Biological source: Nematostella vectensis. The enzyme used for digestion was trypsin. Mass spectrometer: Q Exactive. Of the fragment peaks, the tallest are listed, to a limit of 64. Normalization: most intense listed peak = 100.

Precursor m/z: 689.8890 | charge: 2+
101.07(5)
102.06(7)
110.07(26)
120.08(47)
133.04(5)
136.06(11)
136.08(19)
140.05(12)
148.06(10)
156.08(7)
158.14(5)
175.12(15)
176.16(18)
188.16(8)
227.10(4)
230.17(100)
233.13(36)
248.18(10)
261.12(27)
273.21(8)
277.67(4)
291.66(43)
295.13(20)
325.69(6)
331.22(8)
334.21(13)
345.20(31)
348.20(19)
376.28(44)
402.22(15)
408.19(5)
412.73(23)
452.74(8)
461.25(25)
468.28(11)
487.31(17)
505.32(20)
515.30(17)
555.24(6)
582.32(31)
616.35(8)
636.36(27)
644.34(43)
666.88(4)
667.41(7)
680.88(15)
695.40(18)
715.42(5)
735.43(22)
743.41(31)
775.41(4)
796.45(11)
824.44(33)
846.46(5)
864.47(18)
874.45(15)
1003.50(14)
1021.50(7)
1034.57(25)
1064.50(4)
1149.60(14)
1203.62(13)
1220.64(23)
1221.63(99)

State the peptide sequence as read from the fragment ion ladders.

The precursor ion at m/z 689.8890 carries charge 2+, so its neutral mass is 1377.763 Da.

The y series goes from the C-terminus, and its starting value is water plus a proton (19.018):
y1 376.28: +357.26 = K(+229.16)
y2 505.32: +129.04 = E
y3 636.36: +131.04 = M
y4 735.43: +99.07 = V
y5 864.47: +129.04 = E
y7 1034.57: +170.10 = a gap that could be A + V, or G + L/I
Subtract the last y ion from the whole peptide (MH+): 344.20 = D with the terminal +229.16

b ions: N-terminus first, starting mass one proton (1.007):
b1 345.20: +344.19 = D with the terminal +229.16
b2 402.22: +57.02 = G
b3 515.30: +113.08 = L/I
b4 644.34: +129.04 = E
b5 743.41: +99.07 = V
b6 874.45: +131.04 = M
b7 1003.50: +129.05 = E
From the final b ion to the full peptide (MH+, water subtracted): 357.26 = K(+229.16)

With a calculated mass of 1377.758 Da, (+229.16)-DGLEVMEK(+229.16) is the matched peptide. The steps do not tell L from I, so the letters chosen there are not shown by the ladders.

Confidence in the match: 0.99
Interpreted peaks:
ion	m/z
immonium E	102.06
cleaved tag	230.17
b1	345.20
y1	376.28
b2	402.22
a3	487.31
y2	505.32
b3	515.30
a4	616.35
y3	636.36
b4	644.34
parent-H2O^2	680.88
a5	715.42
y4	735.43
b5	743.41
y5-H2O	846.46
y5	864.47
b6	874.45
b7	1003.50
y7	1034.57